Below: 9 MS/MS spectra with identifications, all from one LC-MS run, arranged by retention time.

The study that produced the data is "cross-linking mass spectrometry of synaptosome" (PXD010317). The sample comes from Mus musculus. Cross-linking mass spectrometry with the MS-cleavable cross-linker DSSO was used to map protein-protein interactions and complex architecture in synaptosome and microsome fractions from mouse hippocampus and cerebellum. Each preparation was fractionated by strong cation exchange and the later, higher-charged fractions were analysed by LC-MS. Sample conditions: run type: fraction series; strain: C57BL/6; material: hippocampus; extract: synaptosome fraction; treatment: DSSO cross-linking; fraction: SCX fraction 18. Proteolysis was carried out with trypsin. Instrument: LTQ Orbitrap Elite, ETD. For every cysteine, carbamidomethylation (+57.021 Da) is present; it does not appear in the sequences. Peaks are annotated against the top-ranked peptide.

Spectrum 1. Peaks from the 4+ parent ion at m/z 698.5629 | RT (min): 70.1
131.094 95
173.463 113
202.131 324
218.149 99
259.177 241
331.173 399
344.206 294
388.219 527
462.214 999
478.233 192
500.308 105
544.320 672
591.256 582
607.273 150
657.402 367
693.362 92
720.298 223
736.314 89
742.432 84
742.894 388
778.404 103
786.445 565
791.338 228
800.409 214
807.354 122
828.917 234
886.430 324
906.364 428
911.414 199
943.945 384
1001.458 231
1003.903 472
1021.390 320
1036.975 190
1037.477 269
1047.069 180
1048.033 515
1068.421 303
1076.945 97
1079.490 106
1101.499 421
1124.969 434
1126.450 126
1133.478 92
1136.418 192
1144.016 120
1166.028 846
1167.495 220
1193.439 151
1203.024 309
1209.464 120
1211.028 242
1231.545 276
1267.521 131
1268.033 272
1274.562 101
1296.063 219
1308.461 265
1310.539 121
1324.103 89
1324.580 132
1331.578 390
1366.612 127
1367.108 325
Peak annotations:
y2 +AK 218.15
y4 +ME 478.23
y5 +E 607.27
y6 +E 736.31
y7 +A 807.35
y11 1209.46
z1 +K 131.09
z2 +A 202.13
z3 +E 331.17
z4 +M 462.21
z5 +E 591.26
z6 +E 720.30
z7 +A 791.34
z8 +D 906.36
z9 +D 1021.39
z10 +D 1136.42
z11 +G 1193.44
z12 +D 1308.46
z18++ 1003.90
z19++ +E 1068.42
z20++ +L 1124.97
z21++ +R 1203.02
c2 +QL 259.18
c3 +E 388.22
c4 +R 544.32
c5 +L 657.40
c6 +E 786.45
c11++ 693.36
c12++ +V 742.89
c13++ +D 800.41
c14++ +G 828.92
c15++ +D 886.43
c16++ +D 943.95
c17++ +D 1001.46
c18++ +A 1036.98
c19++ +E 1101.50
c20++ +E 1166.03
c21++ +M 1231.55
c22++ +E 1296.06
c23++ +A 1331.58
c18++ isotope 1037.48
Suggested sequence: QLERLERENAEVDGDDDAEEMEAK (almost certain, 99%)
Share of listed intensity explained: 77% | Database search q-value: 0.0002 | Precursor neutral mass: 2790.222 Da | Order not shown by the fragments: Q1-L2, R7-E11

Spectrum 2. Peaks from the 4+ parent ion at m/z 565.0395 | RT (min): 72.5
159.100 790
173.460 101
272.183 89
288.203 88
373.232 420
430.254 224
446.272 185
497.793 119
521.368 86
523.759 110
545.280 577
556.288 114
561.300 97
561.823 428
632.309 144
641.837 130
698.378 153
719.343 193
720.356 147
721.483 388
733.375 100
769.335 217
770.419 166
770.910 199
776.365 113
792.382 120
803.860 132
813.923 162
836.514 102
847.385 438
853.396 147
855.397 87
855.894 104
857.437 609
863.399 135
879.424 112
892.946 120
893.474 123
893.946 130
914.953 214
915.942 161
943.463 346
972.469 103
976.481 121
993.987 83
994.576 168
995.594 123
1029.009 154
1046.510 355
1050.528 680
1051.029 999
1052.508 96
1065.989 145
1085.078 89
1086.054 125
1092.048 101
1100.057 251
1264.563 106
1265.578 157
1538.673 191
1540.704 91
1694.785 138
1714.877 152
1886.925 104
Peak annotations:
y2 +IR 288.20
y4 +GT 446.27
y5 +D 561.30
y8 +GSS 792.38
z1 +R 159.10
z2 +I 272.18
z3 +T 373.23
z4 +G 430.25
z5 +D 545.28
z6 +S 632.31
z7 +S 719.34
z8 +G 776.37
z9 +S 863.40
z10 +L 976.48
z12 +QC 1264.56
z15++ +DGT 769.34
z16++ +R 847.39
z19++ +LLH 1029.01
c6 721.48
c7 +D 836.51
c9 +GT 994.58
c9++ 497.79
c10++ +Q 561.82
c11++ +C 641.84
c12++ +L 698.38
c15++ +SGS 813.92
c16++ +S 857.44
c17++ +D 914.95
c18++ +G 943.46
c19++ +T 993.99
c20++ +I 1050.53
z7+H 720.36
z12+H 1265.58
z15+H 1538.67
z16+H 1694.79
c20++ isotope 1051.03
Suggested sequence: ALLLHRDGTQCLSGSSDGTIR (almost certain, 99%)
Share of listed intensity explained: 72% | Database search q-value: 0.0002 | Precursor neutral mass: 2256.129 Da | Order not shown by the fragments: A1-L2, L3-H5, G8-T9

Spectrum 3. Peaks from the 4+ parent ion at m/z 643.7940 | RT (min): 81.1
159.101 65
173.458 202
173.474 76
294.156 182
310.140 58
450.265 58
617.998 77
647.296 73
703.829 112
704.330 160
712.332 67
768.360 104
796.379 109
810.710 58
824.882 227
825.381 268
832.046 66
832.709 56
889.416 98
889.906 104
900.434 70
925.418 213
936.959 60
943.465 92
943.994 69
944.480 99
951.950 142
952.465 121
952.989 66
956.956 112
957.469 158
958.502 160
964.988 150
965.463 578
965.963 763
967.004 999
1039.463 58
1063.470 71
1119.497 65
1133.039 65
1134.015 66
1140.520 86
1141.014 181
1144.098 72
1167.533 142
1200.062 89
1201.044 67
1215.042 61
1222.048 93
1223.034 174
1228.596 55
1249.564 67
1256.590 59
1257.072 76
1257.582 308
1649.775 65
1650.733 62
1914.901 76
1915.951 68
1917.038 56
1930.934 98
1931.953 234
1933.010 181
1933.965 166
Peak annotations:
z2 +YK 294.16
z3 +R 450.27
z10++ 647.30
z11++ +L 703.83
z13++ +NQ 824.88
z14++ +E 889.42
c2 +EY 310.14
c6 796.38
c7 +E 925.42
c8 +N 1039.46
c9 +Q 1167.53
c18++ 1140.52
c19++ +Y 1222.05
z13+H 1649.78
z11++ isotope 704.33
z13++ isotope 825.38
c18++ isotope 1141.01
Suggested sequence: EYQAMRENQLQQEDPMDRYK (highly likely, 90%)
Share of listed intensity explained: 24% | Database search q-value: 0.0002 | Precursor neutral mass: 2571.147 Da | Order not shown by the fragments: E1-Y2, Q3-R6, Q11-D17

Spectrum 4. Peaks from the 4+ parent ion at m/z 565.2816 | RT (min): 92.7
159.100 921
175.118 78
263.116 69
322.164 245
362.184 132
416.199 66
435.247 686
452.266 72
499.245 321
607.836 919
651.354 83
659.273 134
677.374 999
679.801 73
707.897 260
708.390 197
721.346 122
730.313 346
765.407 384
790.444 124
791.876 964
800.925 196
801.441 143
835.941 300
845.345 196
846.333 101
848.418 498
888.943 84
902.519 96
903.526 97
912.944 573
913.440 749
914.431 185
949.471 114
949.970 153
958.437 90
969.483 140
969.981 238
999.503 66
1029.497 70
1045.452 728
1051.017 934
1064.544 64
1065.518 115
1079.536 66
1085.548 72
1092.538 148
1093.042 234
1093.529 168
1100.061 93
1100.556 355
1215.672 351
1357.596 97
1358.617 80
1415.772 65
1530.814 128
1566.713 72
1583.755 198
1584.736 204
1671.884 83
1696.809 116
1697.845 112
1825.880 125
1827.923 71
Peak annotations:
y1 +R 175.12
y6 790.44
z1 +R 159.10
z2 +Y 322.16
z3 +L 435.25
z5 +LE 677.37
z7 +KP 902.52
z10++ +NPT 607.84
z11++ +S 651.35
z12++ +L 707.90
z13++ +D 765.41
z14++ +A 800.93
z16++ +HC 949.47
c2 +NM 263.12
c3 +V 362.18
c4 +H 499.25
c5 +C 659.27
c6 +A 730.31
c7 +D 845.35
c9 +LS 1045.45
c12 +NPT 1357.60
c14++ +KP 791.88
c15++ +L 848.42
c16++ +E 912.94
c17++ +L 969.48
c18++ +Y 1051.02
z7+H 903.53
z10+H 1215.67
z13+H 1530.81
c16++ isotope 913.44
z16++ isotope 949.97
c17++ isotope 969.98
Suggested sequence: NMVHCADLSNPTKPLELYR (almost certain, 99%)
Share of listed intensity explained: 75% | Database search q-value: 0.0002 | Precursor neutral mass: 2257.097 Da | Order not shown by the fragments: N1-M2, N10-T12, K13-P14

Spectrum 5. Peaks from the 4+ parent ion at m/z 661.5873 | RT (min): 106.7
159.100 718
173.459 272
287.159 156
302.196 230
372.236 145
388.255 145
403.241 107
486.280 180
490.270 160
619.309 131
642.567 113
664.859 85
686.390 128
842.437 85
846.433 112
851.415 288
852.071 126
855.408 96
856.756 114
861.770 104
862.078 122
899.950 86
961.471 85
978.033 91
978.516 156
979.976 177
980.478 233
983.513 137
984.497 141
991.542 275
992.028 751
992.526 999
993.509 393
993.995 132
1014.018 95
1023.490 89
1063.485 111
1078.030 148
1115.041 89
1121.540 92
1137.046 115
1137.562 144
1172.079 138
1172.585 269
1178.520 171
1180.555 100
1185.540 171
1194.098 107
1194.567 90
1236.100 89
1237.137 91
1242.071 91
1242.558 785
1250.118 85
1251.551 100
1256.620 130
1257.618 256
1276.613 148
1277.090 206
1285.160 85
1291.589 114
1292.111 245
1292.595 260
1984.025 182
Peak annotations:
y3 +LQK 388.26
z3 +LQK 372.24
z4 +N 486.28
z6 +SI 686.39
z14++ 842.44
z15++ +D 899.95
z18++ +EVQ 1078.03
z19++ +S 1121.54
z20++ +T 1172.08
z21++ +R 1250.12
c2 +QR 302.20
c3 +T 403.24
c4 +S 490.27
c5 +E 619.31
c7 +VQ 846.43
c8 +D 961.47
c16++ 979.98
c17++ +S 1023.49
c19++ +IN 1137.05
c21++ +LQ 1257.62
c16++ isotope 980.48
z20++ isotope 1172.59
Suggested sequence: QRTSEVQDLQDEVQRESINLQK (almost certain, 99%)
Share of listed intensity explained: 26% | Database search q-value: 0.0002 | Precursor neutral mass: 2642.320 Da | Order not shown by the fragments: V6-Q7, L9-E16, L20-Q21

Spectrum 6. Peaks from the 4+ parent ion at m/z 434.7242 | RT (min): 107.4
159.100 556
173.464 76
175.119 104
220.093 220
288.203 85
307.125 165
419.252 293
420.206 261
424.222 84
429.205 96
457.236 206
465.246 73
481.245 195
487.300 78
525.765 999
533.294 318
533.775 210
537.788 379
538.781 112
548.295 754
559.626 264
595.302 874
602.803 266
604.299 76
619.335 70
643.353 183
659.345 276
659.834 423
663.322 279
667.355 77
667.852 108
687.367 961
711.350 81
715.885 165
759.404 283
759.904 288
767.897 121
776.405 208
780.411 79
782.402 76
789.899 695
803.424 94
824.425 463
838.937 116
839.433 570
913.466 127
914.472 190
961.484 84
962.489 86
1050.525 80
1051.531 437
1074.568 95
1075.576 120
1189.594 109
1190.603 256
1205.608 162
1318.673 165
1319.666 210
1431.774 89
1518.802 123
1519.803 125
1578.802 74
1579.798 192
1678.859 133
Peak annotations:
y1 +R 175.12
y2 +I 288.20
z1 +R 159.10
z3 +FI 419.25
z4 +E 548.30
z5 +D 663.32
z6 +L 776.41
z7 +H 913.47
z7++ 457.24
z8 +H 1050.53
z8++ 525.77
z10++ +GP 602.80
z11++ +L 659.35
z12++ +I 715.89
z13++ +S 759.40
c2 +DS 220.09
c3 +S 307.13
c4 +I 420.21
c5 +L 533.29
c7 +GP 687.37
c8 +H 824.43
c9 +H 961.48
c9++ 481.25
c10 +L 1074.57
c10++ 537.79
c11 +D 1189.59
c11++ 595.30
c14 +EFI 1578.80
c14++ 789.90
z7+H 914.47
z8+H 1051.53
z10+H 1205.61
z12+H 1431.77
z13+H 1518.80
z13++ isotope 759.90
c9 isotope 962.49
c10 isotope 1075.58
z13+H isotope 1519.80
Suggested sequence: DSSILGPHHLDEFIR (almost certain, 99%)
Share of listed intensity explained: 74% | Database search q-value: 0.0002 | Precursor neutral mass: 1734.868 Da | Order not shown by the fragments: D1-S2, G6-P7, F13-I14

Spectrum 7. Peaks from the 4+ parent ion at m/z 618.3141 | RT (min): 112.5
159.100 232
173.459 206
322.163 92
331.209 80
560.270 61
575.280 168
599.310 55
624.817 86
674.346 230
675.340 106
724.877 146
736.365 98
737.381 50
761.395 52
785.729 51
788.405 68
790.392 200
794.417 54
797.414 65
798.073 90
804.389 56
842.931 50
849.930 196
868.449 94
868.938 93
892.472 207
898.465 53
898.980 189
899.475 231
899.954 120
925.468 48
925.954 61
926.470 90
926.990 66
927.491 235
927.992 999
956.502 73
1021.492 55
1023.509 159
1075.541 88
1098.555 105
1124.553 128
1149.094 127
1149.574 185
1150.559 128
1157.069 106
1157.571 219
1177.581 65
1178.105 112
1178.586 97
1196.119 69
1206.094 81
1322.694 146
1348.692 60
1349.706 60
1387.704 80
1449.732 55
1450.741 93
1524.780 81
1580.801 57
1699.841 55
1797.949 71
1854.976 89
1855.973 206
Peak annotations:
z1 +R 159.10
z2 +Y 322.16
z4 +TH 560.27
z9 1021.49
z10 +Q 1149.57
z10++ 575.28
z11++ +V 624.82
z12++ +V 674.35
z13++ +T 724.88
z14++ +M 790.39
z15++ +R 868.45
z16++ +N 925.47
c7 736.37
c8 +R 892.47
c9 +M 1023.51
c10 +T 1124.55
c12 +VV 1322.69
c13 +Q 1450.74
c14++ +A 761.40
c15++ +Y 842.93
c16 +I 1797.95
c16++ 899.48
c17 +G 1854.98
c17++ 927.99
c18++ +G 956.50
c20++ +TH 1075.54
c21++ +Y 1157.07
z7+H 788.41
z10+H 1150.56
z14+H 1580.80
c21++ isotope 1157.57
Suggested sequence: TGTLTMNRMTVVQAYIGGTHYR (almost certain, 99%)
Share of listed intensity explained: 60% | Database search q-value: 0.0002 | Precursor neutral mass: 2469.227 Da | Order not shown by the fragments: T1-M6, T19-H20

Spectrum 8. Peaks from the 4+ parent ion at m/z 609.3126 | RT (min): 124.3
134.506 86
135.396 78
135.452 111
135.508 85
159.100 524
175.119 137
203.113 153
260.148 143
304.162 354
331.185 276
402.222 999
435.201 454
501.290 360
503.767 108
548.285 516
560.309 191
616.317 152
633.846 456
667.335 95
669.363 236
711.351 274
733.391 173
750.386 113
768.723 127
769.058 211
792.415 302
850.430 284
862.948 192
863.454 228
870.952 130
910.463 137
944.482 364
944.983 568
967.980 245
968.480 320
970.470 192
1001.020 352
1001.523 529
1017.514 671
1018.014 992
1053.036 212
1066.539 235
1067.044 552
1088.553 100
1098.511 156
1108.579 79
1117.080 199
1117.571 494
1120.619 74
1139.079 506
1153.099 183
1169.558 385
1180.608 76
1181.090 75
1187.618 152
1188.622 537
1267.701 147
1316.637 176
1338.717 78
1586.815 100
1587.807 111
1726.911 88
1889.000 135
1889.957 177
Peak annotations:
y1 +R 175.12
z1 +R 159.10
z2 +T 260.15
z3 +A 331.19
z4 +A 402.22
z5 +V 501.29
z6 +D 616.32
z8 +HP 850.43
z9++ +R 503.77
z10++ +L 560.31
z11++ +F 633.85
z12++ +A 669.36
z13++ +Q 733.39
z16++ +TAS 862.95
z17++ +Y 944.48
z18++ +L 1001.02
z19++ +M 1066.54
z20++ +T 1117.08
z21+++ +A 768.72
c2 +NA 203.11
c3 +T 304.16
c4 +M 435.20
c5 +L 548.29
c6 +Y 711.35
c9 +TAS 970.47
c10 +Q 1098.51
c11 +A 1169.56
c12 +F 1316.64
c16++ 910.46
c17++ +D 967.98
c18++ +V 1017.51
c19++ +A 1053.04
c20++ +A 1088.55
c21++ +T 1139.08
z10+H 1120.62
z21+++ isotope 769.06
z16++ isotope 863.45
z17++ isotope 944.98
c17++ isotope 968.48
z18++ isotope 1001.52
c18++ isotope 1018.01
z19++ isotope 1067.04
Suggested sequence: NATMLYTASQAFLRHPDVAATR (almost certain, 99%)
Share of listed intensity explained: 80% | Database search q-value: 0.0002 | Precursor neutral mass: 2433.221 Da | Order not shown by the fragments: T7-S9, H15-P16

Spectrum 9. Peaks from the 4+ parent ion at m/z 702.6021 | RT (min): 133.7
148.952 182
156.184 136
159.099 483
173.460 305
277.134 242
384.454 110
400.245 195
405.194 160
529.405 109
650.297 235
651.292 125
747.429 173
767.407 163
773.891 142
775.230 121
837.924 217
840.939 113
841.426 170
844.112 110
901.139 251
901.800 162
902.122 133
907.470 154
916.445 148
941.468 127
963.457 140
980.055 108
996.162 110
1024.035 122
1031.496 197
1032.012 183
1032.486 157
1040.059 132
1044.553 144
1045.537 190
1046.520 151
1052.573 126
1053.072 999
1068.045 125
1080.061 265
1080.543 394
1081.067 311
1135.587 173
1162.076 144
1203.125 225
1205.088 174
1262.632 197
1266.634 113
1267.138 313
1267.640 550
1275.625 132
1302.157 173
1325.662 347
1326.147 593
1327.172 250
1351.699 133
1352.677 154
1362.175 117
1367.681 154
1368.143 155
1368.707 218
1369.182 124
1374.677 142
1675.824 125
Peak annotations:
z1 +R 159.10
z3 +LQ 400.25
z6 +FLS 747.43
z10 1275.63
z13++ +LGT 773.89
z14++ +Q 837.92
z18++ 1080.06
z22++ 1266.63
c2 +VC 277.13
c3 +Q 405.19
c6 +GTS 650.30
c11 1262.63
c14++ +LGT 767.41
c15++ +F 840.94
c18++ +EDH 1031.50
c21++ +FLS 1205.09
c22+++ +L 841.43
c23++ +Q 1325.66
z22++ isotope 1267.14
z22++ 2nd isotope 1267.64
Suggested sequence: VCQGTSNRLTQLGTFEDHFLSLQR (highly likely, 90%)
Share of listed intensity explained: 35% | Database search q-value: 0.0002 | Precursor neutral mass: 2806.379 Da | Order not shown by the fragments: V1-C2, G4-S6, N7-T10, L12-T14, E16-H18, F19-S21